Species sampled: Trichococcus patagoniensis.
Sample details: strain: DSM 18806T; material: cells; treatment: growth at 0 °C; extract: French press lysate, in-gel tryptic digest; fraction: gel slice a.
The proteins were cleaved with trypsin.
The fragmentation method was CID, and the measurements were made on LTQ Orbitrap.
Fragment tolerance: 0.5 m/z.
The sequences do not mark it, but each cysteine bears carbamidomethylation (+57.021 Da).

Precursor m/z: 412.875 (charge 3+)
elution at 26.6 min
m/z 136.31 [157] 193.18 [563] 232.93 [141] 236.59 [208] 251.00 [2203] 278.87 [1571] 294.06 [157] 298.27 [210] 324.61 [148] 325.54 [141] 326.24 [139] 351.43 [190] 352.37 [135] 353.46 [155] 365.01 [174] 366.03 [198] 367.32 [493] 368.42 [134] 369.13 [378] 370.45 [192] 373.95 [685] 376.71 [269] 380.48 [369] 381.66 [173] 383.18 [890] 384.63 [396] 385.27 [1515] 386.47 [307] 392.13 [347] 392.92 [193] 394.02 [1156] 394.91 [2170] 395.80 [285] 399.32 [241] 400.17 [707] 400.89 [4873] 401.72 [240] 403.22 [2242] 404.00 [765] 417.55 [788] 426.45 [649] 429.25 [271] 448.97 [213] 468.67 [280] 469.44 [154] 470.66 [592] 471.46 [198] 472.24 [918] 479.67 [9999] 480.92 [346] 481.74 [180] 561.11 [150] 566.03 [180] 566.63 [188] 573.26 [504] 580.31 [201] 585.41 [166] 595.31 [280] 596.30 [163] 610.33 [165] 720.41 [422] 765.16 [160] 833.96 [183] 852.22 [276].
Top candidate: DYTHFTSPIR
Posterior probability: 0.99
Other candidates: none found
Modified residues: none
Molecular formula: C56H81N15O17
Calculated mass: 1235.5935 Da
Matched intensity: 43%
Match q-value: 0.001
Source protein: Ribonuclease R (rnr, A0A2T5IN73)
Taxon: Trichococcus patagoniensis
Ion assignments: 385.27 [y3]; 193.18 [y3^2]; 472.24 [y4]; 236.59 [y4^2]; 573.26 [y5]; 720.41 [y6]; 429.25 [y7^2]; 479.67 [y8^2]; 383.18 [b6^2]; 852.22 [b7]; 367.32 [y3-H2O]; 251.00 [a2]; 368.42 [y3-H2O isotope]; 386.47 [y3 isotope]